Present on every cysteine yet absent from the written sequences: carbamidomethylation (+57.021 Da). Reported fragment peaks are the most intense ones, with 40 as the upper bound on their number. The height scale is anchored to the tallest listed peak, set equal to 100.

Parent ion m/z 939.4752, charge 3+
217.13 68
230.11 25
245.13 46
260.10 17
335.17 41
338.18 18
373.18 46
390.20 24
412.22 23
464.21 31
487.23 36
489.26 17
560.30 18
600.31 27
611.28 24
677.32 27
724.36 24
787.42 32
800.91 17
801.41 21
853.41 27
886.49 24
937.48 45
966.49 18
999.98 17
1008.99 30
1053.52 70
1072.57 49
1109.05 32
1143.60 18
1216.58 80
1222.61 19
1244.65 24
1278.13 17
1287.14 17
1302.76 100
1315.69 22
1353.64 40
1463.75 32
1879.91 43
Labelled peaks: 217.13 a2 | 245.13 b2 | 335.17 y3 | 338.18 SLH internal | 373.18 b3 | 464.21 y4 | 487.23 b4 | 600.31 b5 | 611.28 y5 | 677.32 y11++ | 724.36 y6 | 800.91 b15++ | 801.41 b15++ 13C | 853.41 y7 | 937.48 b8 | 966.49 y8 | 999.98 y18-H2O++ | 1008.99 y18++ | 1053.52 y9 | 1109.05 y20++ | 1216.58 y10 | 1222.61 y22++ | 1278.13 y23-NH3++ | 1353.64 y11 | 1463.75 b14 | 1879.91 y17
Peptide call: PFQNLSLHPASSALHYSIELFEGMK [99%]
PTMs: none; Elemental formula: C129H194N32O37S; Matched intensity: 69%; Bond coverage: 15 of 24; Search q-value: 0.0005; Taxon: Sparus aurata; Observed mass: 2815.404 Da

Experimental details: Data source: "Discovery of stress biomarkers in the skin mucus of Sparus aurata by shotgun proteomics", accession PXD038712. Species of origin: Sparus aurata. Experimental condition: material: skin mucus; treatment: hypoxia. Digestion enzyme: trypsin. Data were collected on Q Exactive.